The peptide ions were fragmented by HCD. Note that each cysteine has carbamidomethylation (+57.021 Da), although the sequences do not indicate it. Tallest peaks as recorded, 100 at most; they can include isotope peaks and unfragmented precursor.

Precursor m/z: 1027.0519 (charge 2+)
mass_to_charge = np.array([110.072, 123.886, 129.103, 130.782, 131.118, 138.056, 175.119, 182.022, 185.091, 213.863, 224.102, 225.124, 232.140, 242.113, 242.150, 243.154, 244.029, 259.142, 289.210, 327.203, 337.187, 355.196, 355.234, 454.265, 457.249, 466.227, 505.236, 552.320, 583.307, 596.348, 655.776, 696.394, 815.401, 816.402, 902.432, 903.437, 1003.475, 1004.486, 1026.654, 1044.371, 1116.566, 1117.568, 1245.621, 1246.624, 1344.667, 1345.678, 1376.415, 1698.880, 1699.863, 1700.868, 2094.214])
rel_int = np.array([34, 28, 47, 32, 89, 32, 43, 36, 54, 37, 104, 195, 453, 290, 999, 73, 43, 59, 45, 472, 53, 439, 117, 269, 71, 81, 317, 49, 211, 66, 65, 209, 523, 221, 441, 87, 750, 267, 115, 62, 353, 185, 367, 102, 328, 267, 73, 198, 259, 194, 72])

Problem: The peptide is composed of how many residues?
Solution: 20 residues long.

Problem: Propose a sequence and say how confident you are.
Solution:
#1 IQIPSGIVEITSPNVGTDGR | near certain, 99%

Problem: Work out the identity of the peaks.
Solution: 175.119 -> y1, 232.140 -> y2, 505.236 -> y5, 815.401 -> y8, 902.432 -> y9, 1003.475 -> y10, 1116.566 -> y11, 1344.667 -> y13, 1698.880 -> y17, 242.150 -> b2, 355.234 -> b3, 225.124 -> b2-17, 185.091 -> PS internal, 224.102 -> PSG-18 internal, 242.113 -> PSG internal, 355.196 -> IPSG internal, 454.265 -> PSGIV internal, 583.307 -> PSGIVE internal, 243.154 -> b2 isotope, 816.402 -> y8 isotope, 903.437 -> y9 isotope, 1004.486 -> y10 isotope, 1117.568 -> y11 isotope, 1345.678 -> y13 isotope

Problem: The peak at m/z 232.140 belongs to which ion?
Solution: m/z 232.140 corresponds to y2, i.e. the last 2 residues (GR), charge 1+.

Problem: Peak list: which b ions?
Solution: b2 and b3.

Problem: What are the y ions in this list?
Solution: y1, y2, y5, y8, y9, y10, y11, y13 and y17.